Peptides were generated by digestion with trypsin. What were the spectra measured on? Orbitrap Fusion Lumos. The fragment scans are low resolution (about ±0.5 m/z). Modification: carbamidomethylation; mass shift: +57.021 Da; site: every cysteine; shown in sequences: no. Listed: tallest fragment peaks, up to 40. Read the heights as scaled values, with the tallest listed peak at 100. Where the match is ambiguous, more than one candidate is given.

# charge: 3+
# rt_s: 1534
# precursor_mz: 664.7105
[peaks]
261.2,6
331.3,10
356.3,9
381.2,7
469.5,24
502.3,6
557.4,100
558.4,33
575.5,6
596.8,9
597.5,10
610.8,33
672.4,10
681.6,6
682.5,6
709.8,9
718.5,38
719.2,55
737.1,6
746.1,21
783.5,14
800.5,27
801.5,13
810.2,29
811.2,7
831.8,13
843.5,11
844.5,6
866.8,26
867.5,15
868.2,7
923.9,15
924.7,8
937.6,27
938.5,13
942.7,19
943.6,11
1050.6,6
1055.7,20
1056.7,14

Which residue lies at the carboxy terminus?
That is lysine (K).

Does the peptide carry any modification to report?
No, none.

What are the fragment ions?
[(331.3, "y3+ +ALK"), (557.4, "y5+ +PE"), (672.4, "y6+ +D"), (800.5, "y7+ +Q"), (937.6, "y8+ +H"), (469.5, "y8++"), (1050.6, "y9+ +I"), (575.5, "y10++ +V"), (681.6, "y12++ +IV"), (746.1, "y13++ +E"), (810.2, "y14++ +K"), (610.8, "y16+++ +PL"), (261.2, "b2+ +YP"), (502.3, "b4+ +LK"), (843.5, "b7+ +EIV"), (942.7, "b8+ +V"), (1055.7, "b9+ +I"), (596.8, "b10++ +H"), (718.5, "b12++ +QD"), (831.8, "b14++ +PE"), (923.9, "b16++ +AL"), (783.5, "y7-NH3+"), (737.1, "y13-H2O++"), (356.3, "b3-H2O+"), (866.8, "y15++ or b15++"), (558.4, "y5+ iso1"), (801.5, "y7+ iso1"), (844.5, "b7+ iso1"), (938.5, "y8+ iso1"), (943.6, "b8+ iso1"), (1056.7, "b9+ iso1")]

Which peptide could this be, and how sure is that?
YPLKEIVVIHQDPEALK
Match probability: 0.99